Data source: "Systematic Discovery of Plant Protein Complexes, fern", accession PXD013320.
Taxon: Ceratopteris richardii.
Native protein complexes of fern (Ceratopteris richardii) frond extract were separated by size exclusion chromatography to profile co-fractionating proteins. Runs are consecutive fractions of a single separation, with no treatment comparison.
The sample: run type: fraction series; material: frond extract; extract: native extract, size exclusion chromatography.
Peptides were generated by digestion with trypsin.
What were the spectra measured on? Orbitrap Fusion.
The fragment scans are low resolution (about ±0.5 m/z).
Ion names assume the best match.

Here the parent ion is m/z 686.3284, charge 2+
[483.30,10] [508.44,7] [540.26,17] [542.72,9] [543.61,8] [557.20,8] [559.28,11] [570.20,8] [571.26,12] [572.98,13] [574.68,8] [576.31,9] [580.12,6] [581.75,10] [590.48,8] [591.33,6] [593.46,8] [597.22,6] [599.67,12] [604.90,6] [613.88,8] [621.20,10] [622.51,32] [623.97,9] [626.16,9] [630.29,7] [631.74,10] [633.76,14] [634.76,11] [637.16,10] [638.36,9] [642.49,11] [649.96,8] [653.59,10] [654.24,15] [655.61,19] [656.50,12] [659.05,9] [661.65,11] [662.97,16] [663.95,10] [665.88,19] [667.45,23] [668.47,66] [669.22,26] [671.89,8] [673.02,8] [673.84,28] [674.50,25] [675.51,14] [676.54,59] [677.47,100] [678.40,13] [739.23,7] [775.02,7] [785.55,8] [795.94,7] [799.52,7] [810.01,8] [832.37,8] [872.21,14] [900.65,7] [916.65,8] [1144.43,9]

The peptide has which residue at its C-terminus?
Arginine, symbol R.

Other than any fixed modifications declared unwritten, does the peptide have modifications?
Negative.

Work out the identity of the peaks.
y5 (483.30); y6 (540.26); y7 (654.24); y8 (785.55); y10^2+ (508.44); y11 (1144.43); y11^2+ (572.98); y12^2+ (622.51); b7 (832.37); b5-NH3 (570.20); a5 (559.28); precursor-H2O^2+ (677.47)

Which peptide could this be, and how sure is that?
QVEVMMNGPGPGR
Confidence: 99%
Runners-up: nothing close